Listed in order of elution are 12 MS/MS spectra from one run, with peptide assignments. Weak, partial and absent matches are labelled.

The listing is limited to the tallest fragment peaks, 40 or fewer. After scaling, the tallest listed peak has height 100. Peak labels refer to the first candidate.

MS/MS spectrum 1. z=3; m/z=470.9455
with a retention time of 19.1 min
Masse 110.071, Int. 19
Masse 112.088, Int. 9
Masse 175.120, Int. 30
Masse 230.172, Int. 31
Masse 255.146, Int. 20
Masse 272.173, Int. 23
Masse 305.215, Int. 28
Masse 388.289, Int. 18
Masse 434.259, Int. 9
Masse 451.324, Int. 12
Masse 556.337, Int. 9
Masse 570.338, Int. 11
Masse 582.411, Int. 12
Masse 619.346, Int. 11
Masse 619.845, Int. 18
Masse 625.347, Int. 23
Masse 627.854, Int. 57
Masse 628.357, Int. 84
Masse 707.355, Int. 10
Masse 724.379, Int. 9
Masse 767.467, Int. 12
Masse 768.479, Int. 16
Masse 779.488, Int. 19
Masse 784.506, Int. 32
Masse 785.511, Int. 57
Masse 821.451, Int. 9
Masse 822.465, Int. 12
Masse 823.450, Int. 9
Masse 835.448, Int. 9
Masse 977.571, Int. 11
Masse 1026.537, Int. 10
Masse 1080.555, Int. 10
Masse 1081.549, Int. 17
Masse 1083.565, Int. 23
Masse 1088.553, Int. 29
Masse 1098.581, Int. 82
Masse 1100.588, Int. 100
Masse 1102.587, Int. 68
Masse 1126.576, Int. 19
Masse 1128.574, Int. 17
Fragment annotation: 175.120 = y1; 272.173 = y2; 977.571 = y6; 434.259 = b1; 707.355 = b4; 570.338 = b5^2; 255.146 = y2-17; 112.088 = imm R-17; 305.215 = cleaved tag
Best match: (+304.21)-EGSEK(+304.21)PR
ID confidence: probable
Not ruled out: none
Mass error: +1.6 ppm | Backbone bonds with an ion: 4 of 6 | Protein: Pleckstrin homology domain-containing family O member 2 (Plekho2, Q8K124)

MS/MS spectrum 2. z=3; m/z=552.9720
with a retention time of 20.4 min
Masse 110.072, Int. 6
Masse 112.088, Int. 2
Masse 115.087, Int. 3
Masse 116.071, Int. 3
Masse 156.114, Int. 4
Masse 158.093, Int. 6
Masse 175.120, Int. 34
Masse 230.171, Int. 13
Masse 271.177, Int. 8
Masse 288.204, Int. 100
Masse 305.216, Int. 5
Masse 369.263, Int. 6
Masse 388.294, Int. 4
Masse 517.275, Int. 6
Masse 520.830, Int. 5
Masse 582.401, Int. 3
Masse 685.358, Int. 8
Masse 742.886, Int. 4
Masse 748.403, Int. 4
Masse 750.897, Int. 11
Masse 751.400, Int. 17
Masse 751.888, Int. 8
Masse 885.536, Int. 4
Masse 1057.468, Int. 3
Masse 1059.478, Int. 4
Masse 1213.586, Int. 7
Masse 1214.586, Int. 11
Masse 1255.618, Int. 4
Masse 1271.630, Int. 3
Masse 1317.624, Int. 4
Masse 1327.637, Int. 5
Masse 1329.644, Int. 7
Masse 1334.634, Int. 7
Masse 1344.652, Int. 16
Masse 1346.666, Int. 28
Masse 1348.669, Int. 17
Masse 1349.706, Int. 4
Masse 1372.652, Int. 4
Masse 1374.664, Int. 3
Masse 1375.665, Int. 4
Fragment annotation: 175.120 = y1; 288.204 = y2; 517.275 = y4; 369.263 = b1^2; 685.358 = b6^2; 158.093 = y1-17; 271.177 = y2-17; 112.088 = imm R-17; 305.216 = cleaved tag
Best match: (+304.21)-K(+304.21)C(+57.02)NENDIR
ID confidence: confident
Not ruled out: none
Mass error: +1.9 ppm | Backbone bonds with an ion: 4 of 7 | Protein: CUGBP Elav-like family member 2 (Celf2, Q9Z0H4)

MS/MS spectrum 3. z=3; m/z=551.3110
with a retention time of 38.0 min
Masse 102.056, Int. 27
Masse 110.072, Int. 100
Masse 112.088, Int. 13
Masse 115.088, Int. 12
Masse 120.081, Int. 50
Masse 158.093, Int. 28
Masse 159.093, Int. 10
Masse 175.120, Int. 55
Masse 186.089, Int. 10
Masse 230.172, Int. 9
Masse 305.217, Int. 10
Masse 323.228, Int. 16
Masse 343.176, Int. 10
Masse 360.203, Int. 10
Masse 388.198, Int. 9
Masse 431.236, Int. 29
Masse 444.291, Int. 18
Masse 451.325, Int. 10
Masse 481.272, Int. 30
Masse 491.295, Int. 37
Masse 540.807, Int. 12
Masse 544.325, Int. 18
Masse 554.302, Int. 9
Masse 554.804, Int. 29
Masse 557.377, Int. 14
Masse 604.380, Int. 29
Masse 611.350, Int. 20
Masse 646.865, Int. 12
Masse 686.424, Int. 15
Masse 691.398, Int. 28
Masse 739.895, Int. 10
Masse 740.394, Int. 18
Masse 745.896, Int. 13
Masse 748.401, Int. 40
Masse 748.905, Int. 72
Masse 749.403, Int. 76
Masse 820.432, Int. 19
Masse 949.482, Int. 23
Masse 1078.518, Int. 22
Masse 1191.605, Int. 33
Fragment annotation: 175.120 = y1; 360.203 = y3; 431.236 = y4; 544.325 = y5; 691.398 = y6; 820.432 = y7; 949.482 = y8; 1078.518 = y9; 1191.605 = y10; 481.272 = b5^2; 554.804 = b6^2; 611.350 = b7^2; 646.865 = b8^2; 158.093 = y1-17; 343.176 = y3-17; 557.377 = b2-17; 686.424 = b3-17; 186.089 = internal AN; 102.056 = imm E; 112.088 = imm R-17; 120.081 = imm F; 305.217 = cleaved tag
Best match: (+304.21)-RLEEEFLANAR
ID confidence: confident
Not ruled out: none
Mass error: +5.9 ppm | Backbone bonds with an ion: 9 of 10 | Protein: GAS2-like protein 1 (Gas2l1, Q8JZP9)

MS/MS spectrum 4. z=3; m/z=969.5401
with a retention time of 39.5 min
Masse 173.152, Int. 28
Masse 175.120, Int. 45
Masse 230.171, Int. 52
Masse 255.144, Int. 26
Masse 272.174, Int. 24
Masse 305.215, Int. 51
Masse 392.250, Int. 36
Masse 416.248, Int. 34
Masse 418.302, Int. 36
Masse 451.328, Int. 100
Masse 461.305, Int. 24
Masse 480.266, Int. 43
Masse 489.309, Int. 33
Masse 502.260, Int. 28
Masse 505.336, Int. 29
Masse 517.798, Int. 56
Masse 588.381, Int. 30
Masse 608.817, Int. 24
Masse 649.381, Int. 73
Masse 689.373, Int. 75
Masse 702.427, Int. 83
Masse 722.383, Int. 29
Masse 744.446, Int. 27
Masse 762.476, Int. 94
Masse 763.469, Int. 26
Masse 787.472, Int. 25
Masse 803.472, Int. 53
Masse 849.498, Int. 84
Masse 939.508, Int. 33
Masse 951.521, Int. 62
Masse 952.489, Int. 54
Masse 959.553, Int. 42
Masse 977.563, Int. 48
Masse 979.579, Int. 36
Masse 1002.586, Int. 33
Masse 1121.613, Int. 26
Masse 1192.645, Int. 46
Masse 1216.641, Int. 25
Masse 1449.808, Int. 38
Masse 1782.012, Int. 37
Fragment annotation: 451.328 = y1; 588.381 = y2; 702.427 = y4; 803.472 = y5; 1216.641 = y9; 392.250 = b1; 505.336 = b2; 649.381 = b4; 762.476 = b5; 849.498 = b6; 977.563 = b7; 1121.613 = b9; 1192.645 = b10; 744.446 = b5-18; 959.553 = b7-18; 305.215 = cleaved tag
Best match: (+304.21)-SLGSLSQGSANATVLDVAQTGGHK(+304.21)
ID confidence: confident
Not ruled out: none
Mass error: +7.9 ppm | Backbone bonds with an ion: 13 of 23 | Protein: Rap guanine nucleotide exchange factor 2 (Rapgef2, Q8CHG7)

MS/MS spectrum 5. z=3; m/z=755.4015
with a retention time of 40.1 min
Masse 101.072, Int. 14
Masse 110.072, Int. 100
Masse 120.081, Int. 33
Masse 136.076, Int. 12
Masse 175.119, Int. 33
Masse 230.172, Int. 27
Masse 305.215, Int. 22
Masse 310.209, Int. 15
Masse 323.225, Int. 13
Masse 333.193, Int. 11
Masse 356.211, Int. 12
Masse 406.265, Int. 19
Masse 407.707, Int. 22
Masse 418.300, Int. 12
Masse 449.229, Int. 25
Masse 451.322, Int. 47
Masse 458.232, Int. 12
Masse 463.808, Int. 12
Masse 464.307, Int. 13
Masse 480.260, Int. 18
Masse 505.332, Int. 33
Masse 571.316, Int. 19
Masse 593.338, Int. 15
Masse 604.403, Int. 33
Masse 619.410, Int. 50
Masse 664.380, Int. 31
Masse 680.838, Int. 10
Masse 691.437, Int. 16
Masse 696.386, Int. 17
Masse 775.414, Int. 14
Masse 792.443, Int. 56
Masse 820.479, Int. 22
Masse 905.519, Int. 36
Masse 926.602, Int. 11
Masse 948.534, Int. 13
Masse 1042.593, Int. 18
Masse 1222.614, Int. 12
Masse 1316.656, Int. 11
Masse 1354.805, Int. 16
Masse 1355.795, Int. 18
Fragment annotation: 175.119 = y1; 333.193 = y3; 480.260 = y4; 593.338 = y5; 664.380 = y6; 792.443 = y7; 905.519 = y8; 1042.593 = y9; 1316.656 = y11; 406.265 = b1; 505.332 = b2; 604.403 = b3; 691.437 = b4; 820.479 = b5; 948.534 = b6; 1222.614 = b8; 775.414 = y7-17; 101.072 = imm Q; 110.072 = imm H; 120.081 = imm F; 305.215 = cleaved tag
Best match: (+304.21)-TVVSEQC(+57.02)NHLQAIFASR
ID confidence: confident
Not ruled out: none
Mass error: +5.4 ppm | Backbone bonds with an ion: 14 of 16 | Protein: Glypican-4 (Gpc4, P51655)

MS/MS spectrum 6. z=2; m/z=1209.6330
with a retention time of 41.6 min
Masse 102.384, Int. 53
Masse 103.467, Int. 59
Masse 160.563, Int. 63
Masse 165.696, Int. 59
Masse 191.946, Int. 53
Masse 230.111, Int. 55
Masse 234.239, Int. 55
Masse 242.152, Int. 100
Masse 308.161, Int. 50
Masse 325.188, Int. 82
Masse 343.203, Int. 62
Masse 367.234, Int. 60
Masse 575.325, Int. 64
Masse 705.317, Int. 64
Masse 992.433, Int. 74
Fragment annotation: 992.433 = y9
Best match: (+42.01)-M(+15.99)NRPIQVK(+304.21)PADSESRGDR
ID confidence: possible
Not ruled out: none

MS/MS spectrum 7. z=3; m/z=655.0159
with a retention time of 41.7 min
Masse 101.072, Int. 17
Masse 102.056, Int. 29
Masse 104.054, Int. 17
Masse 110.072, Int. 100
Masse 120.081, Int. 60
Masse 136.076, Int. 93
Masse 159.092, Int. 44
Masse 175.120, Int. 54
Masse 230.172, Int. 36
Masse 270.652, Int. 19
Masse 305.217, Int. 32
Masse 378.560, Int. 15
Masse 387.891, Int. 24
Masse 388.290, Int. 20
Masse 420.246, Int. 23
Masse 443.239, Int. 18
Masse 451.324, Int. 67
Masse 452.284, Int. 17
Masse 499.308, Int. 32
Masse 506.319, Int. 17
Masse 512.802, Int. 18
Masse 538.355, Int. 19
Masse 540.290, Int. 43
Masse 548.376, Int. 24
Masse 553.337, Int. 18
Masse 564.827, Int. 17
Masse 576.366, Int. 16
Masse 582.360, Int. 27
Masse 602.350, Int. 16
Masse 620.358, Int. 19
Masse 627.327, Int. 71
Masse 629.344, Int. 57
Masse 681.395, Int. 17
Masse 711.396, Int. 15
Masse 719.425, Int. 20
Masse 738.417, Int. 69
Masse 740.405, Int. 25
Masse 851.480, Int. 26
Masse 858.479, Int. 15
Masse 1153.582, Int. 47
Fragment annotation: 175.120 = y1; 443.239 = y4; 540.290 = y5; 270.652 = y5^2; 627.327 = y6; 740.405 = y7; 452.284 = b1; 553.337 = b2; 681.395 = b3; 738.417 = b4; 851.480 = b5; 101.072 = imm Q; 102.056 = imm E; 120.081 = imm F; 305.217 = cleaved tag
Best match: (+304.21)-FTQGLEDQLSPPGNR
ID confidence: confident
Not ruled out: none
Mass error: +6.5 ppm | Backbone bonds with an ion: 10 of 14 | Protein: Double zinc ribbon and ankyrin repeat-containing protein 1 (Dzank1, Q8C008)

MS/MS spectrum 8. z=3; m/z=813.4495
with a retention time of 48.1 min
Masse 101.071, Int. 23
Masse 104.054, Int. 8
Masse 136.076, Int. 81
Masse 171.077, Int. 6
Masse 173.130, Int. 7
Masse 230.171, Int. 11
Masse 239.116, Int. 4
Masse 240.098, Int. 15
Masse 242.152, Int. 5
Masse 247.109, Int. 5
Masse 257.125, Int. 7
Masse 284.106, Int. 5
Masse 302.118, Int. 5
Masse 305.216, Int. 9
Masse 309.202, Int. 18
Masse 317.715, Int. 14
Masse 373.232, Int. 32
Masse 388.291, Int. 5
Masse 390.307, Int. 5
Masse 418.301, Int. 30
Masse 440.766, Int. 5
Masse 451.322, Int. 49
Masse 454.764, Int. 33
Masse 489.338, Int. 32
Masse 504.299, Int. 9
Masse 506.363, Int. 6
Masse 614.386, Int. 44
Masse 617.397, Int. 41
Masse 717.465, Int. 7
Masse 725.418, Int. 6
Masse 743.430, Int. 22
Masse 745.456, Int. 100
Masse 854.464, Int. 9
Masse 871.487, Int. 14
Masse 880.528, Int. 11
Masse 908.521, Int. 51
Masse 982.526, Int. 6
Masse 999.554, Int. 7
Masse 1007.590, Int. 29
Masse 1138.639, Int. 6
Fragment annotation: 451.322 = y1; 614.386 = y2; 743.430 = y3; 871.487 = y4; 999.554 = y5; 418.301 = b1; 489.338 = b2; 617.397 = b3; 745.456 = b4; 908.521 = b5; 1007.590 = b6; 1138.639 = b7; 725.418 = y3-18; 854.464 = y4-17; 982.526 = y5-17; 390.307 = a1; 717.465 = a4; 880.528 = a5; 242.152 = internal LQ; 257.125 = internal QQ; 101.071 = imm Q; 104.054 = imm M; 136.076 = imm Y; 305.216 = cleaved tag
Best match: (+304.21)-LAQQYVMTSLQQEYK(+304.21)
ID confidence: confident
Not ruled out: none
Mass error: +3.9 ppm | Backbone bonds with an ion: 12 of 14 | Protein: Focal adhesion kinase 1 (Ptk2, P34152)

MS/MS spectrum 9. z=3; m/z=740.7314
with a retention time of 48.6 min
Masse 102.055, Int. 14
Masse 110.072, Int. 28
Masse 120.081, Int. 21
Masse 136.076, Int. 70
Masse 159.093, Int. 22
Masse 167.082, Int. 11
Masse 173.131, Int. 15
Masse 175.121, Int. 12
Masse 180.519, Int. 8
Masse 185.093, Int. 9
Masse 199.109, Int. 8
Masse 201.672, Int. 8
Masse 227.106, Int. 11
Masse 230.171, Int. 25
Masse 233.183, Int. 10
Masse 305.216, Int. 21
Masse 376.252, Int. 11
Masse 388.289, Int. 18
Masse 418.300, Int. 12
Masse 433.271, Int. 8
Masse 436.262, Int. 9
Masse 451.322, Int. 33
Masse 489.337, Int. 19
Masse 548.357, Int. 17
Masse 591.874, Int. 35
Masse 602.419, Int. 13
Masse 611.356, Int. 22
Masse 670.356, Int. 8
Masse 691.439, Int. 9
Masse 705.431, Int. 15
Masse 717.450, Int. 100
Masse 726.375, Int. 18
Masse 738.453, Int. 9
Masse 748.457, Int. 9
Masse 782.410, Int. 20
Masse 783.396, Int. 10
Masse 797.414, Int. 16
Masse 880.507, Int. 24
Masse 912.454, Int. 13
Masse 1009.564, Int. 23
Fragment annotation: 451.322 = y1; 611.356 = y2; 726.375 = y3; 797.414 = y4; 912.454 = y5; 376.252 = b1; 489.337 = b2; 602.419 = b3; 717.450 = b4; 880.507 = b5; 1009.564 = b6; 102.055 = imm E; 136.076 = imm Y; 305.216 = cleaved tag
Best match: (+304.21)-ALLDYEVSIDADC(+57.02)K(+304.21)
ID confidence: confident
Not ruled out: none
Mass error: +3.7 ppm | Backbone bonds with an ion: 11 of 13 | Protein: Glutamate receptor ionotropic, NMDA 3A (Grin3a, A2AIR5)

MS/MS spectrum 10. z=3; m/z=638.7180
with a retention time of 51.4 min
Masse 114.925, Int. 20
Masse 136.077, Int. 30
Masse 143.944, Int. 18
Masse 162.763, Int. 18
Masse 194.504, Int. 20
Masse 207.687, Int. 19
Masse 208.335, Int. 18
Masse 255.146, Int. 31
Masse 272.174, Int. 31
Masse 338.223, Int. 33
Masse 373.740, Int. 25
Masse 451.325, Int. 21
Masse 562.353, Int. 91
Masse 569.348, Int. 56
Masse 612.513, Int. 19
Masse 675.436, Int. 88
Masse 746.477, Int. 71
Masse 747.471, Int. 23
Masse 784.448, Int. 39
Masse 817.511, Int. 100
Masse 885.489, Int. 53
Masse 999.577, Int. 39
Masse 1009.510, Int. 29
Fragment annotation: 272.174 = y2; 569.348 = y5; 784.448 = y7; 885.489 = y8; 562.353 = b3; 675.436 = b4; 746.477 = b5; 817.511 = b6; 255.146 = y2-17
Best match: (+304.21)-TGVLAAVLTSQPSIPR
ID confidence: probable
Not ruled out: none
Mass error: +2.7 ppm | Backbone bonds with an ion: 8 of 15 | Protein: RalBP1-associated Eps domain-containing protein 1 (Reps1, O54916)

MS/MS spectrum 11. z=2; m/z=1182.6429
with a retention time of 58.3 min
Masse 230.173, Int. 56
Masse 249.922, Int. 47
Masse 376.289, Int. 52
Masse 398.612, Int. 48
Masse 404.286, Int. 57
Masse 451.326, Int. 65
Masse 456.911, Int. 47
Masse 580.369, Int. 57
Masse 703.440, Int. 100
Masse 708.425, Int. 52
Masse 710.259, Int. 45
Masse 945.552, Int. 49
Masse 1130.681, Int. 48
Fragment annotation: 451.326 = y1; 580.369 = y2; 708.425 = y3; 404.286 = b1; 703.440 = b4; 945.552 = b6; 376.289 = a1
Best match: (+304.21)-VLADIELAYNYSQEK(+304.21)
ID confidence: probable
Not ruled out: none
Mass error: -6.6 ppm | Backbone bonds with an ion: 6 of 14 | Protein: NACHT and WD repeat domain-containing protein 2 (Nwd2, Q6P5U7)

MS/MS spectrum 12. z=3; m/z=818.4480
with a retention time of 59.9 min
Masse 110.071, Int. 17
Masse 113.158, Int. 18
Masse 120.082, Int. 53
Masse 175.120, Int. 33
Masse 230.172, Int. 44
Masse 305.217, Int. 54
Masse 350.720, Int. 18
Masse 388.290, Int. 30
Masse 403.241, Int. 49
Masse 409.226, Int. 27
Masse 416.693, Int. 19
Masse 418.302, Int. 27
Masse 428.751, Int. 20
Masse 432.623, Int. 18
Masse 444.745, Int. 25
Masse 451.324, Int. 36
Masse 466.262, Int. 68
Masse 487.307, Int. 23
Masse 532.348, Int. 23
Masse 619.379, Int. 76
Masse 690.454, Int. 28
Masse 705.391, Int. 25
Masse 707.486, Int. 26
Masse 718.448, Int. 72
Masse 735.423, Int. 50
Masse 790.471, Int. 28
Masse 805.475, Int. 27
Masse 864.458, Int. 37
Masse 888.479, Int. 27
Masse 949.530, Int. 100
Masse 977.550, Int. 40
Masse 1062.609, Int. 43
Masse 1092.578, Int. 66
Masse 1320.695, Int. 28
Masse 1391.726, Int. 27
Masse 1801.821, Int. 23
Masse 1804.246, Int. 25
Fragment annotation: 175.120 = y1; 487.307 = y4; 735.423 = y6; 864.458 = y7; 977.550 = y8; 1092.578 = y9; 1320.695 = y11; 1391.726 = y12; 418.302 = b1; 532.348 = b2; 619.379 = b3; 718.448 = b4; 805.475 = b5; 949.530 = b7; 1062.609 = b8; 690.454 = a4; 120.082 = imm F; 305.217 = cleaved tag
Best match: (+304.21)-INSVSSGLAEVDLETFLQAR
ID confidence: confident
Not ruled out: none
Mass error: +3.6 ppm | Backbone bonds with an ion: 14 of 19 | Protein: Citramalyl-CoA lyase, mitochondrial (Clybl, Q8R4N0)

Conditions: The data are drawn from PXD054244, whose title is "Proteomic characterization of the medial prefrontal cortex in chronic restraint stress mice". Sample origin: Mus musculus. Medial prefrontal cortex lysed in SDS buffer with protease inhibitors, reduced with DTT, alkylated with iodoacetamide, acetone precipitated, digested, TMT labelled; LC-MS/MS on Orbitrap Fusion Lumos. Sample details: material: medial prefrontal cortex. Digestion enzyme: trypsin. Instrument: Orbitrap Fusion Lumos.